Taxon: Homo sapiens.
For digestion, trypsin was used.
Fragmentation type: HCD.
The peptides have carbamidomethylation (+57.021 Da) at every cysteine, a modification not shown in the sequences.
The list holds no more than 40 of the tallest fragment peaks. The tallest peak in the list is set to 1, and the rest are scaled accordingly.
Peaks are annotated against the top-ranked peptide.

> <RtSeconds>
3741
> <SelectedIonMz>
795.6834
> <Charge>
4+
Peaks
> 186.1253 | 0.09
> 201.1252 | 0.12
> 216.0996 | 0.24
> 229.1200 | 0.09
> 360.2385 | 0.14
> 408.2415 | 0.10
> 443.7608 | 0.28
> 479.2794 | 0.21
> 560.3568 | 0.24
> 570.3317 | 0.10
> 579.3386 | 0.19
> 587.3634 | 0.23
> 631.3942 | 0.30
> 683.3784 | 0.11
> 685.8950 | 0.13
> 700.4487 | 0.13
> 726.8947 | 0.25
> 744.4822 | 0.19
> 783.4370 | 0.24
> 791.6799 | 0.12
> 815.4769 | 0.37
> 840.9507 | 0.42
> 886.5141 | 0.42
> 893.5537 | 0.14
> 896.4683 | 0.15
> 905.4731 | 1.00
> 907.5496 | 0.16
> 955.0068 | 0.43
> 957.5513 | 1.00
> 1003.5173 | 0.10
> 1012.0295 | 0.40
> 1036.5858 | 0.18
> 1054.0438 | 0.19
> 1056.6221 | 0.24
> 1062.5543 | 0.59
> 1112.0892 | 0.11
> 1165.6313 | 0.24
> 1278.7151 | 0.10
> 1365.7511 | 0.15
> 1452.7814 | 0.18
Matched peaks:
- 360.2385: y3 +GRK
- 560.3568: y5 +SL
- 631.3942: y6 +A
- 744.4822: y7 +L
- 907.5496: y8 +Y
- 1036.5858: y9 +E
- 1165.6313: y10 +E
- 1278.7151: y11 +L
- 1365.7511: y12 +S
- 683.3784: y12^2
- 1452.7814: y13 +S
- 726.8947: y13^2
- 783.4370: y14^2 +L
- 840.9507: y15^2 +D
- 905.4731: y16^2 +E
- 955.0068: y17^2 +V
- 1012.0295: y18^2 +N
- 1062.5543: y19^2 +T
- 1112.0892: y20^2 +V
- 587.3634: b5
- 700.4487: b6 +I
- 815.4769: b7 +D
- 408.2415: b7^2
- 886.5141: b8 +A
- 443.7608: b8^2
- 957.5513: b9 +A
- 479.2794: b9^2
- 1056.6221: b10 +V
- 579.3386: b11^2 +T
- 685.8950: b13^2 +NV
- 896.4683: y16-H2O^2
- 1003.5173: y18-NH3^2
- 1054.0438: y19-NH3^2
- 570.3317: b5-NH3
- 893.5537: b9-CH4SO
- 201.1252: internal VT
- 216.0996: internal TN
- 229.1200: internal ID
Suggested sequence: KVM[+15.9949]LVIDAAVTNVEDLSSLEEYLASLGRK
Match confidence: 0.99
Other contenders: none
PTMs: oxidation on M3; Matched intensity: 98%; Backbone bonds with an ion: 21 of 28; From protein: Neuroglobin (NGB, Q9NPG2); Residues: 67-95; Protein's organism: Homo sapiens; Precursor neutral mass: 3178.704 Da; Order taken from the database: K1-V5, S25-L26, G27-K29